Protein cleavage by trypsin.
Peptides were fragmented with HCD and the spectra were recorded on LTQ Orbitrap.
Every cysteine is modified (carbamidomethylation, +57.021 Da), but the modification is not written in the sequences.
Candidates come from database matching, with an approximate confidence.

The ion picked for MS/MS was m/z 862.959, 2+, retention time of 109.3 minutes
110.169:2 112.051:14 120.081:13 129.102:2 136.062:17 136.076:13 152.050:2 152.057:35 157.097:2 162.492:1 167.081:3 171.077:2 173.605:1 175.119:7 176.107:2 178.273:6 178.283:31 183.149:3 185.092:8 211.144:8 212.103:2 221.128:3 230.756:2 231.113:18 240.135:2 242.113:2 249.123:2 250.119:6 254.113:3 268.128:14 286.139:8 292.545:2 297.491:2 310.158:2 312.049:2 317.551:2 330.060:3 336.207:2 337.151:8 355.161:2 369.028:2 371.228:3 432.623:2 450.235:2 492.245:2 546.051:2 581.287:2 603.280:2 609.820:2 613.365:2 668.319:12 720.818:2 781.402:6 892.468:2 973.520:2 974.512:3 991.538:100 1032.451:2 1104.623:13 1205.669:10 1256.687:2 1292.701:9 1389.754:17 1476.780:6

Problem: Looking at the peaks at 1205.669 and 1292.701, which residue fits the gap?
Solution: The residue matching the gap of 87.032 is serine (S), residue mass 87.032.

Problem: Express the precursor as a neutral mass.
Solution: 1723.903 Da, where the mass equals 2 times (m/z − 1.00728).

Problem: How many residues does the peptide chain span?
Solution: It has 15 residues.

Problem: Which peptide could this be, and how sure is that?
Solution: FTSPSTLPLISFMQR
Certainty: 99%
Not ruled out: nothing close

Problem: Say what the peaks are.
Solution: y8+ at 991.54, b2-H2O+ at 231.11, y12+ at 1389.75, internal TSP-H2O at 268.13, y9+ at 1104.62, imm F at 120.08, y5+ at 668.32, y10+ at 1205.67, y11+ at 1292.70, internal LP at 211.14, internal SP at 185.09, internal TSP at 286.14, y1+ at 175.12, y13+ at 1476.78, y6+ at 781.40, a2+ at 221.13, internal LP-CO at 183.15, y8-NH3+ at 974.51, internal SP-H2O at 167.08, b2+ at 249.12, internal SP-CO at 157.10, y4+ at 581.29, y8-H2O+ at 973.52, b6-H2O+ at 603.28

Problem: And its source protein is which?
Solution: Nucleolar complex protein 2 homolog (Noc2l, Q9WV70), residues 347 to 361.